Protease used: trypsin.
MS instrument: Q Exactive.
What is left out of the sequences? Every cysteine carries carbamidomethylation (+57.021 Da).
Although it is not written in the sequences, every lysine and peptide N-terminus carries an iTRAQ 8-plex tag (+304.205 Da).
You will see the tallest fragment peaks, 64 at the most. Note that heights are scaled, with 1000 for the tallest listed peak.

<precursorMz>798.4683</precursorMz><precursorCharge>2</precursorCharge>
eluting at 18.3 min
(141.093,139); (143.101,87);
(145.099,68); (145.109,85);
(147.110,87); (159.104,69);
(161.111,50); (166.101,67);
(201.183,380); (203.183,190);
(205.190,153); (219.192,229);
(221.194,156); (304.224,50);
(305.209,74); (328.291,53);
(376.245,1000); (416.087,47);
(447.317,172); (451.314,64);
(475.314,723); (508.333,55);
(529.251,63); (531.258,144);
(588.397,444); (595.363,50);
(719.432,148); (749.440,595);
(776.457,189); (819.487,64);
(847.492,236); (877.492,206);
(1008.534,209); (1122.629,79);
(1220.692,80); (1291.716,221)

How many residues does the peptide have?
The peptide has 11 residues.

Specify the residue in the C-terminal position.
Residue: lysine (K).

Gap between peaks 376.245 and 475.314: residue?
For a gap of 99.069, the match is valine (V), with residue mass 99.068.

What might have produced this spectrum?
AVIMGAPGSGK
Conf.: high

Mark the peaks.
451.314 is y1+ | 508.333 is y2+ | 595.363 is y3+ | 749.440 is y5+ | 877.492 is y7+ | 1008.534 is y8+ | 1220.692 is y10+ | 376.245 is b1+ | 475.314 is b2+ | 588.397 is b3+ | 719.432 is b4+ | 776.457 is b5+ | 847.492 is b6+ | 447.317 is a2+ | 305.209 is cleaved tag

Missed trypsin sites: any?
Missed cleavages: none.

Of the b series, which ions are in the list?
b1, b2, b3, b4, b5 and b6.

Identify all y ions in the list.
y1, y2, y3, y5, y7, y8 and y10.